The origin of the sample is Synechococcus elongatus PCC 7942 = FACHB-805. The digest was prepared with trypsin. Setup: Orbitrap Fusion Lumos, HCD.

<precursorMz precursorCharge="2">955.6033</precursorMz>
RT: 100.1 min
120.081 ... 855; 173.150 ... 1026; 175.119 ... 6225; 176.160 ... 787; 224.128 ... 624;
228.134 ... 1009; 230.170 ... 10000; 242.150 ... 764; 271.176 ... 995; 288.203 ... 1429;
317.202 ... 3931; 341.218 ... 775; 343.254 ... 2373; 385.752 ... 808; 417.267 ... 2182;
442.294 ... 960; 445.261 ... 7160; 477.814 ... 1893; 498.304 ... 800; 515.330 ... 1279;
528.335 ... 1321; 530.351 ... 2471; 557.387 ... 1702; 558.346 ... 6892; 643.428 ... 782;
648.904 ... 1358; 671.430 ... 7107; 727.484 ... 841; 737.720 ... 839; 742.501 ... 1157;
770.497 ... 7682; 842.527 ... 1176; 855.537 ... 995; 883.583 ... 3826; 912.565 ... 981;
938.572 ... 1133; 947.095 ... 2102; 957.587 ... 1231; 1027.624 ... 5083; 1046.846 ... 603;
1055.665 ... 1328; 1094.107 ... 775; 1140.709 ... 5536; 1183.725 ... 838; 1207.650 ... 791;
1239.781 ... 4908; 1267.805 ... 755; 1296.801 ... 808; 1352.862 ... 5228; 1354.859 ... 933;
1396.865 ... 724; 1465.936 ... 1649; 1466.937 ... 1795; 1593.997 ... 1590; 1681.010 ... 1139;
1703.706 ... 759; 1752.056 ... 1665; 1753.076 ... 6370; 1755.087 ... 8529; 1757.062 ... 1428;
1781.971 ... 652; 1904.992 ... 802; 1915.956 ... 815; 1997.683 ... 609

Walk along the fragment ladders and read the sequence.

The neutral mass of the precursor (m/z 955.6033, 2+) is 1909.192 Da.

y series from the C-terminal end, starting value H2O + H+ (19.018):
y1 175.119: +156.101 = R
y2 288.203: +113.084 = L/I
y4 515.330: +227.127 = a gap consistent with A + R, or L/I + N, or Q + V
y6 727.484: +212.154 = a gap consistent with L/I + V
y7 855.537: +128.053 = Q
y9 1027.624: +172.087 = a gap consistent with A + T
y10 1140.709: +113.085 = L/I
y11 1239.781: +99.072 = V
y12 1352.862: +113.081 = L/I
y13 1465.936: +113.074 = L/I
y14 1593.997: +128.061 = Q
Step from the last y ion to MH+: 316.20 = S with the terminal +229.16

b ladder, starting at 1.007 for a proton, read from the N-terminus:
b1 317.202: +316.195 = S with the terminal +229.16
b2 445.261: +128.059 = Q
b3 558.346: +113.085 = L/I
b4 671.430: +113.084 = L/I
b5 770.497: +99.067 = V
b6 883.583: +113.086 = L/I
b8 1055.665: +172.082 = a gap consistent with A + T
b9 1183.725: +128.060 = Q
b10 1296.801: +113.076 = L/I

Between the cleavages of b 1296.801 and y 515.330, by the precursor mass: 99.08 = V

These steps get as far as (+229.16)-SQLLVL[172.082]QLV[227.127]LR, leaving the gaps open. L stands for leucine or isoleucine, which have the same mass.

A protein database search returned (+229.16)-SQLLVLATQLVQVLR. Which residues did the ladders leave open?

The gap of 172.082 is AT, calculated 172.085.
The gap of 227.127 is QV, calculated 227.127.
Peptide mass: 1909.193 Da (calculated).

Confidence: very high
Annotation: 175.119 is y1 | 288.203 is y2 | 515.330 is y4 | 727.484 is y6 | 855.537 is y7 | 1027.624 is y9 | 1140.709 is y10 | 1239.781 is y11 | 1352.862 is y12 | 1465.936 is y13 | 1593.997 is y14 | 317.202 is b1 | 445.261 is b2 | 558.346 is b3 | 671.430 is b4 | 770.497 is b5 | 883.583 is b6 | 1055.665 is b8 | 1183.725 is b9 | 1296.801 is b10 | 271.176 is y2-NH3 | 498.304 is y4-NH3 | 938.572 is y8-H2O | 417.267 is a2 | 530.351 is a3 | 643.428 is a4 | 742.501 is a5 | 947.095 is prec-NH3++ | 228.134 is VQ internal | 242.150 is QL internal | 341.218 is QLV internal | 230.170 is tag ion | 1466.937 is y13 isotope